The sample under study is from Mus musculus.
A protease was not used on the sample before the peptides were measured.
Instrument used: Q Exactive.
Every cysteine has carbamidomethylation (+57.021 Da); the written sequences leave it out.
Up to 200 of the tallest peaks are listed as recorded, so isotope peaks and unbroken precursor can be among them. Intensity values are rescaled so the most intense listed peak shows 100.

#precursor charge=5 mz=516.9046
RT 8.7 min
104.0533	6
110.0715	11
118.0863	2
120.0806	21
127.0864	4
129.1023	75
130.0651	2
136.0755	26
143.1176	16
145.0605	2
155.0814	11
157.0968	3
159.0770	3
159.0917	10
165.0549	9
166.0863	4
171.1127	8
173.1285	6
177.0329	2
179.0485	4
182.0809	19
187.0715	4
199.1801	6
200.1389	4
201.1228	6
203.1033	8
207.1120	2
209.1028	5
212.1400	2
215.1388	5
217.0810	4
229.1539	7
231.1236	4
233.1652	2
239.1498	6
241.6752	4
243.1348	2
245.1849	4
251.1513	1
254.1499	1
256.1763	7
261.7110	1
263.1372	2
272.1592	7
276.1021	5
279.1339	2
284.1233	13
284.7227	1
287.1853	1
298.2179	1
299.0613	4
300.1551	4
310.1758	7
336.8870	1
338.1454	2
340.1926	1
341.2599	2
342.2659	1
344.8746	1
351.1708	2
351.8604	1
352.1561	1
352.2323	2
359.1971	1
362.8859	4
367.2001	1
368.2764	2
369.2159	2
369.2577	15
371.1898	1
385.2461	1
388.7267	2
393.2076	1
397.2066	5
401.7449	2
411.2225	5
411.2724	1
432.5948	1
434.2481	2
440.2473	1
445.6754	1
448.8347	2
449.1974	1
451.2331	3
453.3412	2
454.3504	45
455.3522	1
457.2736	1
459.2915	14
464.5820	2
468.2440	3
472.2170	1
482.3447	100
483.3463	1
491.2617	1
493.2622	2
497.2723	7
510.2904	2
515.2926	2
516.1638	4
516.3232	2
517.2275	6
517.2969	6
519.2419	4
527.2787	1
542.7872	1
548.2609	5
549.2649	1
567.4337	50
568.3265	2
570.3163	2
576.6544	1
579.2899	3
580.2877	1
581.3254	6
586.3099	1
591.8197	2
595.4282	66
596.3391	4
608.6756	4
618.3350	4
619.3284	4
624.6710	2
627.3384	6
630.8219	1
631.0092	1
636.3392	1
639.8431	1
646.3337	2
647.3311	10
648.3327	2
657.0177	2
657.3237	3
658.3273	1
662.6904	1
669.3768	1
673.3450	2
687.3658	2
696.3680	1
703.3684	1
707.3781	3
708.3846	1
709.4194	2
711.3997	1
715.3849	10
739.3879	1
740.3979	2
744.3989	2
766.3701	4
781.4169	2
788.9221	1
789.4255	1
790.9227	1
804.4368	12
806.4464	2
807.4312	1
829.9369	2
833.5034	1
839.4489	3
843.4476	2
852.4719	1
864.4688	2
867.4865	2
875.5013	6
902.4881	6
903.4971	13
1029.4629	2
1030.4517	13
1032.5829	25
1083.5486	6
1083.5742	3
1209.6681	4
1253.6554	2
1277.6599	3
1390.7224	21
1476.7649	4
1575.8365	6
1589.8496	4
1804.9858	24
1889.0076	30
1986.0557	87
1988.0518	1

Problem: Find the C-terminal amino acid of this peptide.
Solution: Tyrosine, symbol Y.

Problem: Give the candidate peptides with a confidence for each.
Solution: VRLLLPGELAKHAVSEGTKAVTKY, 0.99

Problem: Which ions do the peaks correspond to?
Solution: 110.07: imm H, 120.08: b2-NH3++, 127.09: int(PG-CO), 136.08: imm Y, 143.12: int(AV-CO), 155.08: int(PG), 159.08: int(GT), 171.11: int(AV), 173.13: int(VT-CO), 182.08: y1, 187.07: int(GE), 200.14: int(AK), 201.12: int(VT), 209.10: int(HA), 215.14: int(EL-CO), 217.08: int(SE), 233.17: b4-NH3++, 239.15: b2-NH3, 241.68: b4++, 243.13: int(EL), 254.15: int(AVT-H2O), 256.18: b2, 272.16: int(AVT), 284.12: int(PGE), 298.22: b5++, 300.16: int(GEL), 310.18: y2, 341.26: a3, 342.27: a3 isotope, 352.23: b3-NH3, 369.26: b3, 371.19: int(GELA), 393.21: y3-H2O, 397.21: int(LPGE), 411.22: y3, 434.25: y8++, 454.35: a4, 455.35: a4 isotope, 468.24: int(PGELA), 482.34: b4, 483.35: b4 isotope, 493.26: y4-NH3, 510.29: y4, 567.43: a5, 568.33: y16+++, 581.33: y5, 591.82: y11++, 595.43: b5, 596.34: int(PGELAK), 618.34: y12-H2O++, 627.34: y12++, 662.69: y19+++, 709.42: y6, 867.49: y8, 1083.57: y10, 1253.66: y12, 1390.72: y13, 1589.85: y15, 1889.01: y18, 1986.06: y19

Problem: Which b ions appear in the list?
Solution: b2, b3, b4 and b5.

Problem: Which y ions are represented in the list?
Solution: y1, y2, y3, y4, y5, y6, y8, y10, y11, y12, y13, y15, y16, y18 and y19.

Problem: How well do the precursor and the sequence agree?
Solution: +2.6 ppm, based on a calculated m/z of 516.9033.

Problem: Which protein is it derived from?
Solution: H2B.U histone 2 (H2bu2, Q9D2U9), residues 99 to 122; it is shared, with other genes numbering 14.